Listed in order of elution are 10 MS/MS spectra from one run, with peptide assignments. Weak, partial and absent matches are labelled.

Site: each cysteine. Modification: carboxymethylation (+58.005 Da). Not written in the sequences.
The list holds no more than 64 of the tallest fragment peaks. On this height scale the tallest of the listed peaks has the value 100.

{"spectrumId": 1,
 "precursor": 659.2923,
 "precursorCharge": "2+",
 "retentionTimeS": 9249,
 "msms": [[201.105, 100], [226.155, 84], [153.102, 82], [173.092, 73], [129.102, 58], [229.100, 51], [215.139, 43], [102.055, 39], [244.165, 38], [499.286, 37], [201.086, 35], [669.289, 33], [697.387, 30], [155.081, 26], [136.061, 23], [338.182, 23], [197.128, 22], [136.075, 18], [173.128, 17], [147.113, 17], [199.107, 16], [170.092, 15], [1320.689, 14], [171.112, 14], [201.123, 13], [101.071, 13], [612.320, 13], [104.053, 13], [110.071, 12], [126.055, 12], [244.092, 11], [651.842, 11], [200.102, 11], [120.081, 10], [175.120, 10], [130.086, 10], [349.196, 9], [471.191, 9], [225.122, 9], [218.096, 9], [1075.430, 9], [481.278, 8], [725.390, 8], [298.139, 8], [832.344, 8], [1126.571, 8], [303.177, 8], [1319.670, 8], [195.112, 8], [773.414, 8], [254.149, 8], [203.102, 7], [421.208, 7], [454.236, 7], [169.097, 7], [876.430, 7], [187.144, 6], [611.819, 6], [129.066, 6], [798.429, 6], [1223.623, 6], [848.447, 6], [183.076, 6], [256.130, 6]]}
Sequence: EIENYPTCYK, 90%
Mods: only the fixed ones | Share of listed intensity explained: 20% | Observed mass: 1316.570 Da
Fragment matches:
102.06	a1
129.10	y1-H2O
130.09	y1-NH3
136.08	Imm-Y
147.11	y1
215.14	a2
225.12	b2-H2O
471.19	y3
669.29	y5
832.34	y6
1075.43	y8
Another precursor seems to contribute: AEPMPKPPPETTPTPGTPK/3 at m/z 658.34, with b2 201.09, y2 244.17, b3 298.14, y5 499.29, y7 697.39, y8 798.43

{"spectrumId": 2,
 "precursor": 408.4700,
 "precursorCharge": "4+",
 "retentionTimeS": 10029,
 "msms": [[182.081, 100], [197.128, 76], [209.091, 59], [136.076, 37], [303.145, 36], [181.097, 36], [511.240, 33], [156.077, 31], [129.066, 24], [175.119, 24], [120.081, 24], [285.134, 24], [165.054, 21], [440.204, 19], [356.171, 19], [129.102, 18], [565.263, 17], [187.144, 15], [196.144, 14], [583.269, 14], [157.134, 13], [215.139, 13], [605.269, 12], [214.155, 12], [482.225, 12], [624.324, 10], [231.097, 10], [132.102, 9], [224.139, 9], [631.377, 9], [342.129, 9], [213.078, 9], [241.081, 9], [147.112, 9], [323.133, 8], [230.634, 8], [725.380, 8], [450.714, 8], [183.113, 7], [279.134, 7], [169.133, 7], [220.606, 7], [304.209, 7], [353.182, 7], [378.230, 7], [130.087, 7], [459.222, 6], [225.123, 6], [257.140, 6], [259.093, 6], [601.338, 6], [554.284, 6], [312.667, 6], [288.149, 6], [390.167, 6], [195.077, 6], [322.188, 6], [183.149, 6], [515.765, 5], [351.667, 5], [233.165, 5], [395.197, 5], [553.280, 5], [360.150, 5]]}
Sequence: LKDMLLQVDDERR, 90%
Mods: none | Share of listed intensity explained: 7% | Protein's organism: Callithrix jacchus | Observed mass: 1629.851 Da
Fragment matches:
175.12	y1
230.63	y3^2
288.15	y4^2
395.20	y6^2
450.71	y7-NH3^2
459.22	y7^2
515.77	y8^2
601.34	b5

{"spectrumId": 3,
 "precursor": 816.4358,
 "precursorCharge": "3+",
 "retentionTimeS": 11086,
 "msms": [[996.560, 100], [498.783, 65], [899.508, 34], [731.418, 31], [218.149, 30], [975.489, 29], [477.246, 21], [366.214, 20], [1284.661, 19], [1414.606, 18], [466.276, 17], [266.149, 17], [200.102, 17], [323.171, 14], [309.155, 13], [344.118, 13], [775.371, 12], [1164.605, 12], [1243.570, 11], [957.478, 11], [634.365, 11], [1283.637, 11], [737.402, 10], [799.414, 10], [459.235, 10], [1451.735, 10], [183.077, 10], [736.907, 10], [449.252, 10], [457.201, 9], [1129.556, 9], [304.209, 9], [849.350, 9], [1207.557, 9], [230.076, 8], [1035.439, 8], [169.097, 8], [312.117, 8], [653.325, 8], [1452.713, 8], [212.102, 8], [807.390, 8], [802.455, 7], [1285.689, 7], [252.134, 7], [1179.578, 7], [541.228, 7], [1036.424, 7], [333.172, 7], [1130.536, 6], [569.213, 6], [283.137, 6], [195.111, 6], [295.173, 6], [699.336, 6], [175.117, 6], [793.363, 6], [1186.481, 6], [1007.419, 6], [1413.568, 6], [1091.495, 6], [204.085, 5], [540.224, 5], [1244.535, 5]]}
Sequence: ISPSGPGGPGPAPGPGPAPPAPPAPPPR, 90%
Mods: none | Share of listed intensity explained: 60% | Protein's organism: Callithrix jacchus | Observed mass: 2446.286 Da
Fragment matches:
169.10	internal PA
175.12	y1
195.11	internal PP
212.10	internal GPG
252.13	internal PGP
266.15	internal PAP
309.16	internal PGGP
323.17	internal PGPA
366.21	y7^2
449.25	y4-NH3
466.28	y4
477.25	internal PGPAPG
498.78	y10^2
634.37	y6
653.33	b8
731.42	y7
736.91	y16^2
737.40	y16^2 M+1
802.46	y8
807.39	b10
899.51	y9
957.48	b12-H2O
975.49	b12
996.56	y10
1129.56	b14
1283.64	b16
1451.74	b18

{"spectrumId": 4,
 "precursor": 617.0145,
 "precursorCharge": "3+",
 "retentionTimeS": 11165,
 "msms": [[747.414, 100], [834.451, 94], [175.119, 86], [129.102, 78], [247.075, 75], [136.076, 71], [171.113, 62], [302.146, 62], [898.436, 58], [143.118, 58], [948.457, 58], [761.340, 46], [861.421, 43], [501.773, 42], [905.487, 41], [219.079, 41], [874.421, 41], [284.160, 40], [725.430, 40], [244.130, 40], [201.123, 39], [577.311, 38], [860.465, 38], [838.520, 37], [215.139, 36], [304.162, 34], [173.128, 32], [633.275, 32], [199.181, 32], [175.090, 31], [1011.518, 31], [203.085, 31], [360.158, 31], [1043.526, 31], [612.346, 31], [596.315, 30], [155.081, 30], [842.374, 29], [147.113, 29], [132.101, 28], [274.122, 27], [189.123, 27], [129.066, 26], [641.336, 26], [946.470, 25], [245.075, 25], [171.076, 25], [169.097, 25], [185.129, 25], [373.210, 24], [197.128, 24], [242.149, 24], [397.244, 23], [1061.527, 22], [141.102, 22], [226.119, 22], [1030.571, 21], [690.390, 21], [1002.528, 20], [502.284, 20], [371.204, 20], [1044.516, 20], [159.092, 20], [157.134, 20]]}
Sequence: RQQLDEQILLLQHSK, 90%
Mods: none | Share of listed intensity explained: 15% | Observed mass: 1848.022 Da
Fragment matches:
129.10	y1-H2O
147.11	y1
371.20	y3
612.35	y5
641.34	b5
725.43	y6
838.52	y7
898.44	b7
1011.52	b8

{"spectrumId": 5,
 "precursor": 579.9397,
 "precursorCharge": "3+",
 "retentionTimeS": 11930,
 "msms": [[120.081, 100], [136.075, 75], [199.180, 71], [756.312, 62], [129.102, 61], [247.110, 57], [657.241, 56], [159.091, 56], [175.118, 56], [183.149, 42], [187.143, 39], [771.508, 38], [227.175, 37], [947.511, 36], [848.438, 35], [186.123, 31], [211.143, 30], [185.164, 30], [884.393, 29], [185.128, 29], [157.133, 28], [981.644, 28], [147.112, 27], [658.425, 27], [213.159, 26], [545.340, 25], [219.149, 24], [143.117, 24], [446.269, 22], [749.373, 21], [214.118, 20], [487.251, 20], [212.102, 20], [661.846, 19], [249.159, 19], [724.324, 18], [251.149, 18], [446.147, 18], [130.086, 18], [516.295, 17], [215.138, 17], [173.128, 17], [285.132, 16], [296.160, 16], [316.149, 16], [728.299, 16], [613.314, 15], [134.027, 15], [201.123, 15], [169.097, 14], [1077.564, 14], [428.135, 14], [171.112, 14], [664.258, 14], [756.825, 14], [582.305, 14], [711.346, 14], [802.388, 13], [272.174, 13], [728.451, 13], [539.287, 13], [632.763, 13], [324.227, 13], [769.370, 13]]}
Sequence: ILALCM[Oxidation]GNHELYMR, 90%
Mods: oxidation on M6 | Share of listed intensity explained: 16% | Observed mass: 1736.797 Da
Fragment matches:
136.08	Imm-Y
175.12	y1
199.18	a2
227.18	b2
582.31	y4
664.26	y10^2
711.35	y5

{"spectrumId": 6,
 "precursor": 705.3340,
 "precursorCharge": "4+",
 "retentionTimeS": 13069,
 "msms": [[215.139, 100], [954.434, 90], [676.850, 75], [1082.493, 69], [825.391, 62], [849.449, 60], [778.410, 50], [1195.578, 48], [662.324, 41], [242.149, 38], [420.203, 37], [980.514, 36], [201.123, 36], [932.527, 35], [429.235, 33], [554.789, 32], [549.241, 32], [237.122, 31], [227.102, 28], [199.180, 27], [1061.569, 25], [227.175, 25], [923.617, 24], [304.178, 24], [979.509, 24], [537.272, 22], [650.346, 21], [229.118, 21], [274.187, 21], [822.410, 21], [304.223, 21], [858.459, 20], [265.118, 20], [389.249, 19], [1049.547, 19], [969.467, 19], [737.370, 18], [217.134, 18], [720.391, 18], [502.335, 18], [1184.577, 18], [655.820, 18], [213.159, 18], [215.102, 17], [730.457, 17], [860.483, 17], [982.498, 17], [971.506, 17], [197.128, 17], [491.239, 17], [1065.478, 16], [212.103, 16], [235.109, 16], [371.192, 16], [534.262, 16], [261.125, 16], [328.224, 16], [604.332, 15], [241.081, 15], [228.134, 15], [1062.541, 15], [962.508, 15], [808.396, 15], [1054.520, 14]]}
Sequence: TYLLDGSCMVEESGTLESQLEATKR, 60%
Observed mass: 2817.307 Da
Fragment matches:
237.12	a2
265.12	b2
604.33	y5
932.53	y8
1061.57	y9

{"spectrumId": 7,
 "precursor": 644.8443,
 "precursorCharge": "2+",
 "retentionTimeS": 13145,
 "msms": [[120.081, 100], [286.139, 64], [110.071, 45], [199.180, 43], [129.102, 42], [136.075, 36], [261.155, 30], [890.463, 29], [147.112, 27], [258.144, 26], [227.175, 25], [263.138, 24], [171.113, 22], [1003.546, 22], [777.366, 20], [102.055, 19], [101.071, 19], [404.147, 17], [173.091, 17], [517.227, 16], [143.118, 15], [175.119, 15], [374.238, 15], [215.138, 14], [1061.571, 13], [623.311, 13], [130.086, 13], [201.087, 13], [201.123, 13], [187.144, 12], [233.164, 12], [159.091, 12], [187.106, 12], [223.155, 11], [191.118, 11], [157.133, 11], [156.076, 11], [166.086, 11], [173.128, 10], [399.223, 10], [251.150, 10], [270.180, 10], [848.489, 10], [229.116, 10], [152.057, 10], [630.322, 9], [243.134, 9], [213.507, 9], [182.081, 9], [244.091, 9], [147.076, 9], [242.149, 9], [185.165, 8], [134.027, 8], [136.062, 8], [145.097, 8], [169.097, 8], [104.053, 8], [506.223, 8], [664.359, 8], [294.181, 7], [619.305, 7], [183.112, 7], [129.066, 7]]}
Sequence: DGIILCELINK, 99%
Mods: only the fixed ones | Share of listed intensity explained: 29% | Observed mass: 1287.674 Da
Fragment matches:
102.06	Imm-E
129.10	y1-H2O
130.09	y1-NH3
147.11	y1
258.14	a3
261.16	y2
286.14	b3
374.24	y3
399.22	b4
404.15	internal LCE
890.46	y7
1003.55	y8

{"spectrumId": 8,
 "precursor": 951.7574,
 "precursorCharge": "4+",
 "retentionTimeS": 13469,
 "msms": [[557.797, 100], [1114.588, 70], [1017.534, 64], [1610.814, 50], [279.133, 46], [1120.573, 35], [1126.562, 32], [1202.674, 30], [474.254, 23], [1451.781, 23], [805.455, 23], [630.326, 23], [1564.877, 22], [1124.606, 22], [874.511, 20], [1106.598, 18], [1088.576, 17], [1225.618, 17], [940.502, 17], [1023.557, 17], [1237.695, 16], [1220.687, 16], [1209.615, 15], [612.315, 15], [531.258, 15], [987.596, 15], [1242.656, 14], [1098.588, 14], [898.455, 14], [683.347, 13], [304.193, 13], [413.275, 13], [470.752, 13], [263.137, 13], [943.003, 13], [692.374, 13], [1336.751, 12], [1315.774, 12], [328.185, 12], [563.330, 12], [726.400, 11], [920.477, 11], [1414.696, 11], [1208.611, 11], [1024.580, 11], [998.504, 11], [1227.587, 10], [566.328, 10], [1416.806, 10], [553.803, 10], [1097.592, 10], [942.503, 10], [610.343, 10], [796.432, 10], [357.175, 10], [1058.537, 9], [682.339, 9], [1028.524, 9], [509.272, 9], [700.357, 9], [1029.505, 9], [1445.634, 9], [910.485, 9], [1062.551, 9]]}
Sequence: VYSPHVLNLTLVDLPGM[Oxidation]TKVPVGDQPPDIEFQIR, 98%
Mods: oxidation on M17 | Share of listed intensity explained: 60% | Observed mass: 3803.000 Da
Fragment matches:
263.14	b2
328.19	internal LVD
509.27	y8^2
531.26	internal PGM[Oxidation]TK
553.80	b10-H2O^2
557.80	y9^2
563.33	y4
610.34	b11-H2O^2
630.33	internal PGM[Oxidation]TKV
683.35	b6
692.37	y5
726.40	b13^2
796.43	b7
805.46	y6
910.49	b8
920.48	y7
1017.53	y8
1023.56	b9
1088.58	b20-H2O^2
1097.59	b20^2
1106.60	b10-H2O
1114.59	y9
1120.57	y20^2
1124.61	b10
1225.62	y10-NH3
1237.70	b11
1242.66	y10
1336.75	b12
1414.70	y12
1451.78	b13
1564.88	b14
1610.81	y14

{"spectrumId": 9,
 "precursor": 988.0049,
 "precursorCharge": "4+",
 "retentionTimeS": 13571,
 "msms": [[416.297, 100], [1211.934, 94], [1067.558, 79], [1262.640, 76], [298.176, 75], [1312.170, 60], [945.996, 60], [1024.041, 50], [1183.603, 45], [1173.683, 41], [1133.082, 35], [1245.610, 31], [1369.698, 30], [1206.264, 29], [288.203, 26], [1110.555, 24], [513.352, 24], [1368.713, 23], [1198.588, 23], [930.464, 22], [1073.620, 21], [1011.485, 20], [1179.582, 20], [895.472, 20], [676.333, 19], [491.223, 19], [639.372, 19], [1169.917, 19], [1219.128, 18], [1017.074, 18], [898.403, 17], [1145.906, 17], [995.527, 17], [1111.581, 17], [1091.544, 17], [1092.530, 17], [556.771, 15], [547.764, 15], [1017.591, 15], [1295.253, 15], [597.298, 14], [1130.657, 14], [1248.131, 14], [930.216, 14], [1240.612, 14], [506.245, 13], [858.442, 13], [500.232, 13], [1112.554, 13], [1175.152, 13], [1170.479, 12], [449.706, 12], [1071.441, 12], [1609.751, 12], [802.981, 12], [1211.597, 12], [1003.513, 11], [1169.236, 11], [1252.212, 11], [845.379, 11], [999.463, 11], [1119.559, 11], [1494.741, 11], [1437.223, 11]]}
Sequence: LTTPTYGDLNHLVSATMSGVTTCLRFPGQLNADLRK, 99%
Mods: only the fixed ones | Share of listed intensity explained: 54% | Observed mass: 3947.990 Da
Fragment matches:
298.18	b3-H2O
416.30	y3
895.47	y15^2
946.00	y16^2
995.53	y17^2
1024.04	y18^2
1067.56	y19^2
1091.54	y30^3
1133.08	y20^2
1145.91	y31^3
1179.58	y32^3
1183.60	y21^2
1211.93	y33^3
1219.13	y22^2
1245.61	y34^3
1262.64	y23^2
1312.17	y24^2
1368.71	y25^2
1437.22	y26^2
1494.74	b14-H2O

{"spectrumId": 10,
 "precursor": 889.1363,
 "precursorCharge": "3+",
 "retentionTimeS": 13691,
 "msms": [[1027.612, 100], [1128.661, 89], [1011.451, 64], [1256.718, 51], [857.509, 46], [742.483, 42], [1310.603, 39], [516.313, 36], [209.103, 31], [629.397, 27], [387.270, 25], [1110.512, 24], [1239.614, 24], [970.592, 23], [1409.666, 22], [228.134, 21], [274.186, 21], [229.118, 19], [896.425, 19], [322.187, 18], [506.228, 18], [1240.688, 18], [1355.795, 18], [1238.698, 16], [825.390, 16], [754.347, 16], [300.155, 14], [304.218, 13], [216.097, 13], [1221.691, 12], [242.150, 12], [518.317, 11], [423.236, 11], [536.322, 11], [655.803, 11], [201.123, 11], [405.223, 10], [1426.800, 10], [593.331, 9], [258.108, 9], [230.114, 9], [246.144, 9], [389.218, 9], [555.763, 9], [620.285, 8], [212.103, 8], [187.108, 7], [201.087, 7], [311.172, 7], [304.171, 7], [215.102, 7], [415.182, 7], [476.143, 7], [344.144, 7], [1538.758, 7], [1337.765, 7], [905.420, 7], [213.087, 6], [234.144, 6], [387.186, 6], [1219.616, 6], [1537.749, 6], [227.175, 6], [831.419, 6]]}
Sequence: AHITLGCAADVEAVQTGLDLLEIVR, 99%
Mods: only the fixed ones | Share of listed intensity explained: 87% | Protein's organism: Callithrix jacchus | Observed mass: 2664.387 Da
Fragment matches:
187.11	internal DV-CO
201.09	internal EA
201.12	internal VE-CO
209.10	b2
212.10	internal QT-H2O
215.10	internal DV
227.18	internal LL
228.13	internal VQ
229.12	internal VE
230.11	internal QT
258.11	internal AAD
274.19	y2
300.16	internal VEA
304.17	b3-H2O
322.19	b3
344.14	internal DVE
387.19	internal TGLD
387.27	y3
405.22	b4-H2O
415.18	internal ADVE
423.24	b4
506.23	b10^2
516.31	y4
518.32	b5-H2O
536.32	b5
555.76	b11^2
593.33	b6
620.29	b12^2
629.40	y5
655.80	b13^2
742.48	y6
754.35	b7
825.39	b8
857.51	y7
896.43	b9
970.59	y8
1011.45	b10
1027.61	y9
1110.51	b11
1128.66	y10
1238.70	y11-H2O
1256.72	y11
1310.60	b13
1337.77	y12-H2O
1355.80	y12
1409.67	b14
1426.80	y13
1537.75	b15
1538.76	b15 M+1

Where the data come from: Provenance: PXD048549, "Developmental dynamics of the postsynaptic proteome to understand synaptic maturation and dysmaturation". The study covers Callithrix jacchus and Mus musculus. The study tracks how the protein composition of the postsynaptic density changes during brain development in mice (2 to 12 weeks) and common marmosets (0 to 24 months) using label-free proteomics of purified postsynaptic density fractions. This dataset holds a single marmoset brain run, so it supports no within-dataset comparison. Experimental condition: health: normal; time: adult; extract: postsynaptic density fraction. Protease used: trypsin. Spectra were acquired by HCD fragmentation; the instrument was Q Exactive HF-X.